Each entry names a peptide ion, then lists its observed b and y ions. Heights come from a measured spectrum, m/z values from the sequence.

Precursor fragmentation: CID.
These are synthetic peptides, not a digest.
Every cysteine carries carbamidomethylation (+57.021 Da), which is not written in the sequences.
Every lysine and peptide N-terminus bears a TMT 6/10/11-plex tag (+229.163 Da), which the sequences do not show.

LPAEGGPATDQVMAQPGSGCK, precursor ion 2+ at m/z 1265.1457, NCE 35
```text
(376.276,0.010) <y1>
(511.344,0.020) <b3>
(536.306,0.020) <y2>
(593.328,0.050) <y3>
(640.387,0.090) <b4>
(680.360,0.050) <y4>
(697.408,0.040) <b5>
(737.381,0.060) <y5>
(754.430,0.050) <b6>
(834.434,1.000) <y6>
(888.435,0.020) <y15^2>
(922.520,0.040) <b8>
(945.456,0.160) <y17^2>
(962.493,0.080) <y7>
(1023.567,0.060) <b9>
(1033.530,0.160) <y8>
(1094.022,0.180) <y20^2>
(1138.594,0.330) <b10>
(1164.570,0.210) <y9>
(1266.653,0.020) <b11>
(1365.721,0.120) <b12>
(1391.697,0.200) <y11>
(1496.762,0.120) <b13>
(1506.724,0.060) <y12>
(1567.799,0.120) <b14>
(1607.772,0.040) <y13>
(1678.809,0.020) <y14>
(1695.857,0.340) <b15>
(1775.862,0.040) <y15>
(1832.883,0.030) <y16>
(1889.905,0.070) <y17>
```

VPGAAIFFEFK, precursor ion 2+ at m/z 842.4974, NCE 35
```text
(329.239,0.420) <b1>
(376.276,0.060) <y1>
(483.313,0.010) <b3>
(523.344,0.170) <y2>
(554.350,0.040) <b4>
(625.387,0.080) <b5>
(652.387,0.100) <y3>
(678.382,0.210) <y10^2>
(738.471,0.070) <b6>
(799.455,0.170) <y4>
(885.540,0.050) <b7>
(946.524,0.280) <y5>
(1032.608,0.030) <b8>
(1059.608,0.090) <y6>
(1130.645,0.070) <y7>
(1161.651,0.080) <b9>
(1201.682,0.030) <y8>
(1258.703,0.020) <y9>
(1308.719,0.020) <b10>
(1355.756,1.000) <y10>
```

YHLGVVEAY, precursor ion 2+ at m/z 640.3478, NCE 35
```text
(253.118,0.020) <y2>
(350.703,0.060) <b4^2>
(382.161,0.010) <y3>
(400.237,0.210) <b5^2>
(449.771,0.210) <b6^2>
(481.229,0.020) <y4>
(514.292,0.810) <b7^2>
(530.292,0.070) <b2>
(549.811,1.000) <b8^2>
(700.398,0.030) <b4>
(750.403,0.010) <y7>
(799.466,0.170) <b5>
(898.535,0.130) <b6>
(1027.577,0.020) <b7>
```

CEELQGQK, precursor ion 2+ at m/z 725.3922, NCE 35
```text
(376.276,0.420) <y1>
(390.201,0.290) <b1>
(401.753,0.010) <y5^2>
(466.274,0.040) <y6^2>
(504.334,0.210) <y2>
(519.243,0.500) <b2>
(561.356,0.890) <y3>
(648.286,1.000) <b3>
(689.414,0.640) <y4>
(761.370,0.430) <b4>
(802.498,0.860) <y5>
(889.429,0.740) <b5>
(931.541,0.430) <y6>
(946.450,0.240) <b6>
(1060.584,0.350) <y7>
(1074.509,0.410) <b7>
```

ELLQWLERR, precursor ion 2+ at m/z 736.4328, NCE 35
```text
(287.177,0.080) <y4^2>
(331.220,0.500) <y2>
(359.213,0.210) <b1>
(444.246,0.030) <y6^2>
(460.263,0.110) <y3>
(472.297,0.130) <b2>
(500.788,0.010) <y7^2>
(557.330,0.270) <y8^2>
(573.347,0.030) <y4>
(585.381,0.180) <b3>
(649.377,0.340) <b8^2>
(713.440,0.470) <b4>
(759.426,0.040) <y5>
(887.485,0.030) <y6>
(899.519,0.190) <b5>
(1000.569,0.030) <y7>
(1012.603,0.180) <b6>
(1113.653,0.100) <y8>
(1141.646,1.000) <b7>
(1297.747,0.740) <b8>
```

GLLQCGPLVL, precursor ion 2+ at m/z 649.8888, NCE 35
```text
(231.170,0.200) <y2>
(498.329,0.200) <y5>
(513.360,0.400) <b3>
(658.359,0.400) <y6>
(786.418,0.200) <y7>
(801.449,0.400) <b5>
(858.471,0.400) <b6>
(1068.607,1.000) <b8>
```

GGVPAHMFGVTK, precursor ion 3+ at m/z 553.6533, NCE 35
```text
(374.719,1.000) <b6^2>
(376.276,0.130) <y1>
(440.239,0.680) <b7^2>
(443.282,0.070) <b3>
(456.265,0.020) <y6^2>
(477.323,0.390) <y2>
(513.773,0.210) <b8^2>
(524.794,0.030) <y7^2>
(542.284,0.180) <b9^2>
(576.392,0.120) <y3>
(591.818,0.180) <b10^2>
(608.839,0.010) <y9^2>
(611.371,0.380) <b5>
(633.413,0.550) <y4>
(642.342,0.050) <b11^2>
(748.430,0.080) <b6>
(780.482,0.440) <y5>
(911.522,0.120) <y6>
```

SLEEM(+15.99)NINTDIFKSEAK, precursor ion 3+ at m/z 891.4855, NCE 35
```text
(288.681,0.010) <y3^2>
(317.202,0.050) <b1>
(376.276,0.100) <y1>
(430.286,0.060) <b2>
(447.313,0.170) <y2>
(510.826,0.090) <y5^2>
(559.329,0.130) <b3>
(576.355,0.060) <y3>
(584.361,0.130) <y6^2>
(640.903,1.000) <y7^2>
(663.387,0.190) <y4>
(688.371,0.130) <b4>
(698.416,0.110) <y8^2>
(748.940,0.110) <y9^2>
(805.961,0.180) <y10^2>
(835.407,0.060) <b5>
(862.503,0.060) <y11^2>
(919.525,0.090) <y12^2>
(949.450,0.050) <b6>
(993.043,0.080) <y13^2>
(1005.535,0.150) <b13^2>
(1020.645,0.050) <y5>
(1049.051,0.080) <b14^2>
(1057.564,0.090) <y14^2>
(1062.534,0.050) <b7>
(1113.572,0.200) <b15^2>
(1122.085,0.040) <y15^2>
(1149.090,0.030) <b16^2>
(1167.714,0.090) <y6>
(1176.577,0.020) <b8>
(1178.627,0.040) <y16^2>
(1277.625,0.010) <b9>
(1280.798,0.030) <y7>
(1392.651,0.120) <b10>
(1395.825,0.020) <y8>
(1496.872,0.010) <y9>
(1505.735,0.010) <b11>
(1610.915,0.020) <y10>
```

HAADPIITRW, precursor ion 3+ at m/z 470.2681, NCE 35
```text
(184.118,0.010) <b1^2>
(205.097,0.060) <y1>
(219.637,0.020) <b2^2>
(231.627,0.020) <y3^2>
(255.155,0.060) <b3^2>
(288.169,0.020) <y4^2>
(312.669,1.000) <b4^2>
(361.198,0.390) <y2>
(367.229,0.100) <b1>
(393.237,0.650) <y6^2>
(417.737,0.370) <b6^2>
(438.266,0.070) <b2>
(450.751,0.200) <y7^2>
(462.246,0.140) <y3>
(509.303,0.090) <b3>
(521.788,0.020) <y9^2>
(524.803,0.020) <b8^2>
(575.330,0.500) <y4>
(602.854,0.160) <b9^2>
(624.330,0.460) <b4>
(688.414,0.050) <y5>
(721.383,0.030) <b5>
(785.467,0.290) <y6>
(834.467,0.030) <b6>
(900.494,0.030) <y7>
```